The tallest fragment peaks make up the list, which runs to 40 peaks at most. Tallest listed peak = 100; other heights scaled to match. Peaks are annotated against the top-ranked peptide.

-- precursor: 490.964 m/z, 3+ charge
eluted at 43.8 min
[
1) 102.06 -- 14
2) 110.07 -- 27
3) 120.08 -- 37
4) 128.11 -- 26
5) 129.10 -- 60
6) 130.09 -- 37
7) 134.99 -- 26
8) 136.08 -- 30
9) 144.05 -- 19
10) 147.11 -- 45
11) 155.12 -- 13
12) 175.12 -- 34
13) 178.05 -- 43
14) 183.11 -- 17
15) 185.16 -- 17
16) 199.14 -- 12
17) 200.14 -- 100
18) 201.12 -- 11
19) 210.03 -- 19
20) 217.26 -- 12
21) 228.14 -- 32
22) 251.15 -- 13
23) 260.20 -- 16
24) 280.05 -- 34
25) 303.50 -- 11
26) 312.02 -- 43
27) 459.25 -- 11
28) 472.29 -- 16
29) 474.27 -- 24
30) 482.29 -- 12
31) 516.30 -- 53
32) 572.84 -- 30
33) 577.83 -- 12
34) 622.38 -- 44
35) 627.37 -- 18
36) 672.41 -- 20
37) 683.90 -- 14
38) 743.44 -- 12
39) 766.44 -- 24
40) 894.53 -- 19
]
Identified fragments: 147.11 y1, 260.20 y2, 766.44 y6, 894.53 y7, 516.30 y8^2, 572.84 y9^2, 622.38 y10^2, 228.14 b2, 129.10 y1-H2O, 130.09 y1-NH3, 200.14 a2, 251.15 internal IH, 102.06 immonium E, 110.07 immonium H, 136.08 immonium Y
Call: NLVIHKYETLLK
How sure: 0.99
Modified residues: none
Monoisotopic mass: 1469.8606 Da
Explained intensity: 52%
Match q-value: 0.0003
Source protein: Phosphoenolpyruvate carboxylase (ppc, A0ABT6TCB8)
Measured neutral mass: 1469.870 Da
Order not shown by the fragments: N1-L2, Y7-L10

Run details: The sample was taken from Cohnella sp. Sample conditions: strain: 56 VKM B-36720; genome: JAZDQE000000000; material: culture supernatant (secretome); extract: in-gel tryptic digest. The digestion used trypsin. Peptides were fragmented with HCD and the spectra were recorded on Q Exactive HF.